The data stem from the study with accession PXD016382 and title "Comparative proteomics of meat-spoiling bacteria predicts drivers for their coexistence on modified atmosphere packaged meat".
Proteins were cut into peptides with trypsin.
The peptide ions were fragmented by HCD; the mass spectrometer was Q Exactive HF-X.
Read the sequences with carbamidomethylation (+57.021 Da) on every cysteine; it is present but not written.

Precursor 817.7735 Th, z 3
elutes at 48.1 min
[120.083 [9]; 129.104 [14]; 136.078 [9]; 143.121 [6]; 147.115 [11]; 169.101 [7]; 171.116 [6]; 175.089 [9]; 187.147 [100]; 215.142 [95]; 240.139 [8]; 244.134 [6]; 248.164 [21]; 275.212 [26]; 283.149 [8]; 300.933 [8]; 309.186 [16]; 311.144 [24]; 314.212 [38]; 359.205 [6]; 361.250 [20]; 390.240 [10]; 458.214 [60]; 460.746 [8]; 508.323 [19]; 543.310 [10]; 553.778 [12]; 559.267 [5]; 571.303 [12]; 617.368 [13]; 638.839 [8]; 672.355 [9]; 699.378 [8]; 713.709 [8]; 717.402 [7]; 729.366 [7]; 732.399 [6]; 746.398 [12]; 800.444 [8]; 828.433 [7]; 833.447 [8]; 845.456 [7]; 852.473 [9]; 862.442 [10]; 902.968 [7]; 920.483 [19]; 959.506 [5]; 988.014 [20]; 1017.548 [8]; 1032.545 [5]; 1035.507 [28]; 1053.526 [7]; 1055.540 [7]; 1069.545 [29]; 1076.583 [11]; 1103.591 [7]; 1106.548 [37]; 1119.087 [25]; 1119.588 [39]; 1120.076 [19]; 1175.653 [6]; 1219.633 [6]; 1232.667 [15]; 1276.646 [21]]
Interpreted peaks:
- 147.115: y1
- 275.212: y2
- 390.240: y3
- 617.368: y5
- 309.186: y5(2+)
- 732.399: y6
- 833.447: y7
- 920.483: y8
- 460.746: y8(2+)
- 1035.507: y9
- 1106.548: y10
- 553.778: y10(2+)
- 1219.633: y11
- 1276.646: y12
- 638.839: y12(2+)
- 845.456: y16(2+)
- 902.968: y17(2+)
- 959.506: y18(2+)
- 988.014: y19(2+)
- 1069.545: y20(2+)
- 1119.087: y21(2+)
- 215.142: b2
- 314.212: b3
- 1076.583: b10
- 1175.653: b11
- 1232.667: b12
- 129.104: y1-18
- 187.147: a2
- 143.121: int GL-28
- 171.116: int GL
- 244.134: int DK
- 136.078: Imm-Y
- 1119.588: y21(2+) isotope
Shortlist: {"TIVYGLDKDAVGIADSTDNIDKK": "99%"}
Modified residues: none
Molecular formula: C106H175N27O39
Calculated mass: 2450.2540 Da
Error: +18.2 ppm
Bond coverage: 18 of 22
Species: Brochothrix thermosphacta